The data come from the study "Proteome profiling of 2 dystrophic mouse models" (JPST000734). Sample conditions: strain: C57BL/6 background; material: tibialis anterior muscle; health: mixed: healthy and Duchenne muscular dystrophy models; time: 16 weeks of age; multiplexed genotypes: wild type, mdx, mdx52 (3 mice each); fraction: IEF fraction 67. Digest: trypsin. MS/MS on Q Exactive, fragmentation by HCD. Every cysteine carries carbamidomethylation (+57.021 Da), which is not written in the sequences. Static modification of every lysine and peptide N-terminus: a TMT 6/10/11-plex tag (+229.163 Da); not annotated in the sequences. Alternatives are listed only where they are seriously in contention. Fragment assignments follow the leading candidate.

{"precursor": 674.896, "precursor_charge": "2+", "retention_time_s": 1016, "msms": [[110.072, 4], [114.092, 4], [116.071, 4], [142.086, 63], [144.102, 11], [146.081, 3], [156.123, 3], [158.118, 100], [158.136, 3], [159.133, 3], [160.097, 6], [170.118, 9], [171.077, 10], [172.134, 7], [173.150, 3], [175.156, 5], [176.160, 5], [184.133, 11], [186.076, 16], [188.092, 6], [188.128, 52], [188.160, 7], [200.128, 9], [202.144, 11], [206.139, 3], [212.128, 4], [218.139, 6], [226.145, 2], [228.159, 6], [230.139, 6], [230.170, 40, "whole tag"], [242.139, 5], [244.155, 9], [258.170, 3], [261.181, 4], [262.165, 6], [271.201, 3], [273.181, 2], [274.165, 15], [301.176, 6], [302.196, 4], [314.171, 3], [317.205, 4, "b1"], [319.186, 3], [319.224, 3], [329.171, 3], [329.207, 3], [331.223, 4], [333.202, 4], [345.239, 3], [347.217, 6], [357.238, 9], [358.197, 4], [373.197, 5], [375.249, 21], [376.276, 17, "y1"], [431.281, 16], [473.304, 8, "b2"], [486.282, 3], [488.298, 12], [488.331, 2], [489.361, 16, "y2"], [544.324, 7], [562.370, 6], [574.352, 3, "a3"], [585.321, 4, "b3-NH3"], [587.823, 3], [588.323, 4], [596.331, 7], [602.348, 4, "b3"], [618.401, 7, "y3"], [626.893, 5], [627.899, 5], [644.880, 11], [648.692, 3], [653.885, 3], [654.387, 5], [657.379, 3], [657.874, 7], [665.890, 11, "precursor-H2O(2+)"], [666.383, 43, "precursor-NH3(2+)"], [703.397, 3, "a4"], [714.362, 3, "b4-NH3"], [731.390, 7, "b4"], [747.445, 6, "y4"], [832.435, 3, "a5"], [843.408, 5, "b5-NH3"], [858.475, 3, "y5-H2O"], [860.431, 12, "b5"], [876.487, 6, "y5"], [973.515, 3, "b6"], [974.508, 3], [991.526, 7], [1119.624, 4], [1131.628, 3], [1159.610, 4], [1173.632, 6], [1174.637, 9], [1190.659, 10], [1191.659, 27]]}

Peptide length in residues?
Its length is 7 residues.

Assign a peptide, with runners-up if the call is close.
SREEELK - near certain

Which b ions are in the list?
b1, b2, b3, b4, b5 and b6.

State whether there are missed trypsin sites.
Yes; the enzyme missed 1, after R2.

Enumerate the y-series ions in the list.
y1, y2, y3, y4 and y5.

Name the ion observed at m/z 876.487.
m/z: 876.487 | Ion: y5 | Description: the last 5 residues (EEELK), charge 1+